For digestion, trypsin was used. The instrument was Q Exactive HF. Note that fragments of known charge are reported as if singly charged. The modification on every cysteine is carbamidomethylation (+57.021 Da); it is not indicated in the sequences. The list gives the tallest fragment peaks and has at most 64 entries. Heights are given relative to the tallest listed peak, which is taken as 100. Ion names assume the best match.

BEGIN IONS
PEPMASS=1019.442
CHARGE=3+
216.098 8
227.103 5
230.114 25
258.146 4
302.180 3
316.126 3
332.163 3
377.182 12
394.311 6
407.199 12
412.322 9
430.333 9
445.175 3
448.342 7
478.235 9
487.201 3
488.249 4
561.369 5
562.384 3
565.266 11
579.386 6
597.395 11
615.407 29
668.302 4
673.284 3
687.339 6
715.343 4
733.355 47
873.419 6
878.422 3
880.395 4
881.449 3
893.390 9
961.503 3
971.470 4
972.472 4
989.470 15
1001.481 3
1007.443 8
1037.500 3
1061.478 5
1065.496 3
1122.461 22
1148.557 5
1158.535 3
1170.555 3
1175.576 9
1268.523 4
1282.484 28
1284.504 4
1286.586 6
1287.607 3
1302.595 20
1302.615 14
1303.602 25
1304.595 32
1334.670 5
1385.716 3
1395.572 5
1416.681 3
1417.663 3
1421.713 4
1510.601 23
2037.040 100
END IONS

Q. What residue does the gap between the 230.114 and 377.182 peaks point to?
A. Difference 147.068, in line with phenylalanine (F) (residue mass 147.068).

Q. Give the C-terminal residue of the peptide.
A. K, lysine.

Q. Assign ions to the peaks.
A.
- 407.20: y3
- 478.24: y4
- 565.27: y5
- 733.36: y7
- 893.39: y8
- 1122.46: y10
- 1282.48: y11
- 1395.57: y12
- 1510.60: y13
- 230.11: b2
- 377.18: b3
- 989.47: b8
- 1304.60: b10
- 258.15: y2-H2O
- 715.34: y7-H2O
- 673.28: b6-NH3
- 971.47: b8-H2O
- 1158.54: b9-NH3
- 1286.59: b10-H2O
- 227.10: int PE
- 445.18: int WEE
- 487.20: int EEID
- 972.47: b8-H2O 13C

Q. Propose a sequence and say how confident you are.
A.
1. TQFPESWLWEEIDLCDNCPASAMEK [near certain]

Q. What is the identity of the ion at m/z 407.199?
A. m/z 407.199: y3, the last 3 residues (MEK), charge 1+.

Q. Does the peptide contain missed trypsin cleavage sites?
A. Zero missed sites.

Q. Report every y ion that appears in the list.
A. y3, y4, y5, y7, y8, y10, y11, y12 and y13.